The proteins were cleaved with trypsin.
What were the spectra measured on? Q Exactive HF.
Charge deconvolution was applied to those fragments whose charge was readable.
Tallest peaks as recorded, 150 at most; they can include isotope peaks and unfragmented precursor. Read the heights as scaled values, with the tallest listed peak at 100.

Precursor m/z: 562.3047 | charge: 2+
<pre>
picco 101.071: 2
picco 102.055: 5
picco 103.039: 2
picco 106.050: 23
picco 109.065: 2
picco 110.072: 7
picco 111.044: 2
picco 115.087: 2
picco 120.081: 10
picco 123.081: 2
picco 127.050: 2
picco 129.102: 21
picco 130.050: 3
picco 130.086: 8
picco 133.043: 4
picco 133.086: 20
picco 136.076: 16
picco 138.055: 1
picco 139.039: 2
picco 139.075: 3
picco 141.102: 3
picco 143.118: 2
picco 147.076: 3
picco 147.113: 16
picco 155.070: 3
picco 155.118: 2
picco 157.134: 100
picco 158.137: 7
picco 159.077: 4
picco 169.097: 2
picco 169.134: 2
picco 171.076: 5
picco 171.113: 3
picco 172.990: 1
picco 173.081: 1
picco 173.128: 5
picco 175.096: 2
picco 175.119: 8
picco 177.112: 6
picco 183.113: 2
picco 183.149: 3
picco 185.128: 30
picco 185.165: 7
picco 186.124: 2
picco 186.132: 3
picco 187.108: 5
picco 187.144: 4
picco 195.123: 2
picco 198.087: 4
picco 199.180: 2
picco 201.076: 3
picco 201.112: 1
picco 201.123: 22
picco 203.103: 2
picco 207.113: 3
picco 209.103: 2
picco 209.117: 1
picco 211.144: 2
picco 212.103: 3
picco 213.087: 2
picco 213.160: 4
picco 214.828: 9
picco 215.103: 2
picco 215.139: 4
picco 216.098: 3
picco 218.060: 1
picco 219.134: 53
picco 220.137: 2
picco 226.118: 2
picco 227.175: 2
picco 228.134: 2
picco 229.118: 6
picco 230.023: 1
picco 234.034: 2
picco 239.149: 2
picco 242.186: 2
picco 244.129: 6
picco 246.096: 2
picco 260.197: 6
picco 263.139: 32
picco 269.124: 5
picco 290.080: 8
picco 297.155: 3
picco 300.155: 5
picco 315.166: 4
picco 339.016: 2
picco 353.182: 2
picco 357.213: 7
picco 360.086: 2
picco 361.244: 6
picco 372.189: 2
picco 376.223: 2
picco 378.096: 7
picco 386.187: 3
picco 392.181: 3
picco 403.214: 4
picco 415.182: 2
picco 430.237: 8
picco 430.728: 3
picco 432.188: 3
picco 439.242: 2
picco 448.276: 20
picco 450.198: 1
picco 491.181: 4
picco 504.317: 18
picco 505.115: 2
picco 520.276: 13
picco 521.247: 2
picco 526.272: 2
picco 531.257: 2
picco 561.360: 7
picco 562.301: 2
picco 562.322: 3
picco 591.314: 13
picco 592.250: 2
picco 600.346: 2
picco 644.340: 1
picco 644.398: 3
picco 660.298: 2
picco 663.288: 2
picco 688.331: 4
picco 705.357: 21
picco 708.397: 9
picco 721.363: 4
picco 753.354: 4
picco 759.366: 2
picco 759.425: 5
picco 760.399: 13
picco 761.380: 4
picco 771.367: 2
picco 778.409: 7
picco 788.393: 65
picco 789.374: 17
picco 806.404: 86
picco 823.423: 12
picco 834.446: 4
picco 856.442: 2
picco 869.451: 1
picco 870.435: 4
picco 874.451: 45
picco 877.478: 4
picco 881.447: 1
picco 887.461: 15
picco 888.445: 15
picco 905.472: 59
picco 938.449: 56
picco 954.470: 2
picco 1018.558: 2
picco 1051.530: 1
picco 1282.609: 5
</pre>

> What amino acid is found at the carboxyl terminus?
S, serine.

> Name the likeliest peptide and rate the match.
* KDLYANTVLS | confident

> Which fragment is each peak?
106.050 is y1 | 219.134 is y2 | 244.129 is b2 | 357.213 is b3 | 520.276 is b4 | 591.314 is b5 | 705.357 is b6 | 353.182 is b6(2+) | 806.404 is b7 | 905.472 is b8 | 1018.558 is b9 | 201.123 is y2-H2O | 226.118 is b2-H2O | 688.331 is b6-NH3 | 788.393 is b7-H2O | 789.374 is b7-NH3 | 887.461 is b8-H2O | 888.445 is b8-NH3 | 778.409 is a7 | 877.478 is a8 | 562.301 is prec(2+) | 297.155 is int. NTV-H2O | 315.166 is int. NTV | 392.181 is int. DLY | 450.198 is int. YANT | 136.076 is imm(Y) | 220.137 is y2 13C

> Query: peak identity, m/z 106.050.
The ion y1 accounts for m/z 106.050: the last residue (S), charge 1+.